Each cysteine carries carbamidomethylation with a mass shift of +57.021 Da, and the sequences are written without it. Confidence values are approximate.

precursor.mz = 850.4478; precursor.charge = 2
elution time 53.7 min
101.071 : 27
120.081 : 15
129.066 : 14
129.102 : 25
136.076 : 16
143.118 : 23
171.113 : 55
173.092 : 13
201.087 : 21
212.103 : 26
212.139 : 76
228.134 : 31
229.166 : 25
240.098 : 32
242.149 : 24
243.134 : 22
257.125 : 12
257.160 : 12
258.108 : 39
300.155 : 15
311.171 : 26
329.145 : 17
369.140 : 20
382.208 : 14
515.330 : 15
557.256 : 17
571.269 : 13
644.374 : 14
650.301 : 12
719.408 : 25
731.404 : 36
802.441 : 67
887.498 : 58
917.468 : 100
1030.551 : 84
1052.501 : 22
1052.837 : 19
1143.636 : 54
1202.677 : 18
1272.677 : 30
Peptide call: VAEQELLDASERVQL
ID confidence: confident
Modified residues: none | Calculated monoisotopic mass: 1698.8788 Da | Precursor mass error: +1.3 ppm | Bond coverage: 10 of 14 | Source protein: Myosin-4 (Myh4, Q5SX39) | Residues: 1705-1719 | Species: Mus musculus | Specificity: one end was not made by the enzyme | Residues whose order the peaks leave open: V1-A2, R12-L15
Ions assigned: 101.071 imm(Q); 143.118 a2; 171.113 b2; 173.092 AE-CO internal; 201.087 AE internal; 228.134 VQ internal; 240.098 EQ-H2O internal; 242.149 y2-H2O; 243.134 y2-NH3; 258.108 EQ internal; 300.155 b3; 329.145 AEQ internal; 515.330 y4; 557.256 b5; 644.374 y5; 731.404 y6; 802.441 y7; 917.468 y8; 1030.551 y9; 1143.636 y10; 1272.677 y11

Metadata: Organism of origin: Mus musculus. The sample: treatment: pulsed SILAC heavy lysine diet. The proteins were cleaved with trypsin. Spectra were acquired by HCD fragmentation.